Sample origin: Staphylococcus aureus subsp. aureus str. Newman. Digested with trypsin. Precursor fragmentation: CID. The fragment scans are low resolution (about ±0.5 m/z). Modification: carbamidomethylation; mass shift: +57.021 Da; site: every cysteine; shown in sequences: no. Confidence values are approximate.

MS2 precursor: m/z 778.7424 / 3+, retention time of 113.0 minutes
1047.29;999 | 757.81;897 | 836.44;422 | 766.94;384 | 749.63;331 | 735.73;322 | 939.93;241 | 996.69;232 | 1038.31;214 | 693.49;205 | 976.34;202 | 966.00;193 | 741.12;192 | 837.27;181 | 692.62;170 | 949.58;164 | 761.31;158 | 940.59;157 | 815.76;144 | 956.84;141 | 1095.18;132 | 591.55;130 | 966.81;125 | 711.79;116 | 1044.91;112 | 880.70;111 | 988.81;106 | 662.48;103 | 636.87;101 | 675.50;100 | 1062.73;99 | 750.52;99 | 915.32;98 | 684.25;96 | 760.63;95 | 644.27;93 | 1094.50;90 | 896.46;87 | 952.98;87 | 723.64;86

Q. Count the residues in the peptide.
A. 21 amino acid residues.

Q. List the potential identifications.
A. LQTLSDDEKLELLSSDGMLVK
Reliability: 0.99

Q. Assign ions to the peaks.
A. 636.87: b11 2+, 662.48: y6, 693.49: b12 2+, 741.12: b13-H2O 2+ or y20 3+, 749.63: y7, 750.52: y7 13C, 836.44: y8, 896.46: y16 2+, 939.93: y17 2+, 949.58: y9, 988.81: b18 2+, 996.69: y18 2+, 1047.29: y19 2+, 1062.73: y10